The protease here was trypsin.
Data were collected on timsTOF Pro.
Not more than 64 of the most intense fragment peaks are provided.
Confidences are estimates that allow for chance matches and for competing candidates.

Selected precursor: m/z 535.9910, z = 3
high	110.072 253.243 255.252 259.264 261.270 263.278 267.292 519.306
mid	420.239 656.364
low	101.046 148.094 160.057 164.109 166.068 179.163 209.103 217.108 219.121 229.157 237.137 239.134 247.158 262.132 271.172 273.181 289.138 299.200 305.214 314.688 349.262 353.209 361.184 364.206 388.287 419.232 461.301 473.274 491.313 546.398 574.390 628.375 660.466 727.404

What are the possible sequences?
(+304.21)-DVHAALK(+304.21)PF, probability 0.90

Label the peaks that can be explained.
{"imm H": 110.072, "intact tag": 305.214, "b4++": 364.206, "b1+": 420.239, "a2+": 491.313, "b2+": 519.306, "a3+": 628.375, "b3+": 656.364, "b4+": 727.404}

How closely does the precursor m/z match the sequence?
Error in ppm: -1.5 (calculated m/z 535.9918).

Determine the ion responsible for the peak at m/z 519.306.
The identity of the m/z 519.306 peak is b2+: the first 2 residues (DV), charge 1+.